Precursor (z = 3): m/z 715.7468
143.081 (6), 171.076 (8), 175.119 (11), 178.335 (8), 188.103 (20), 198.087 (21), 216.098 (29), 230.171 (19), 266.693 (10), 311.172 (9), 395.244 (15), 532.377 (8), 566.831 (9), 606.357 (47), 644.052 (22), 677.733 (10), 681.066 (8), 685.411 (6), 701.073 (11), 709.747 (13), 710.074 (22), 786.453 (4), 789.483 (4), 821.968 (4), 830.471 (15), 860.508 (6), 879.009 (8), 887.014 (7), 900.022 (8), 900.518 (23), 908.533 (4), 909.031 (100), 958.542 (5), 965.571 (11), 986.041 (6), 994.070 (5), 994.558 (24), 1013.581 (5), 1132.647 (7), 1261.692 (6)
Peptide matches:
* NTLPTK(tmt)ETIEQEK(tmt)R	99%
Modified residues: a TMT 6/10/11-plex tag on K6 and a TMT 6/10/11-plex tag on K13 | Mass error: -1.0 ppm | Matched intensity: 79% | Cleavages seen: 9 of 13 | Protein: Thymosin beta-10 (TMSB10, P63313) | Residues: 27-40 | Organism: Homo sapiens | Order not shown by the fragments: T5-K6, T8-E10, Q11-E12
Fragment matches: y1 at 175.12, a2 at 188.10, b2-H2O at 198.09, b2 at 216.10, whole tag at 230.17, y2++ at 266.69, b3-H2O at 311.17, y4++ at 395.24, y2 at 532.38, y7++ at 566.83, y11+++ at 606.36, y12+++ at 644.05, y13+++ at 677.73, int. PTK(tmt)E at 685.41, prec-H2O+++ at 709.75, prec-NH3+++ at 710.07, int. PTK(tmt)ET at 786.45, y4 at 789.48, y10++ at 860.51, y11-H2O++ at 900.02, y5-H2O at 900.52, y11++ at 909.03, y12++ at 965.57, b7 at 1013.58, y7 at 1132.65, y8 at 1261.69

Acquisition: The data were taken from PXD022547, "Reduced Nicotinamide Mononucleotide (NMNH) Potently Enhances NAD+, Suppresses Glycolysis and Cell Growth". Taxon: Homo sapiens. The protease used was trypsin. Instrument and fragmentation method: Orbitrap Fusion Lumos, HCD.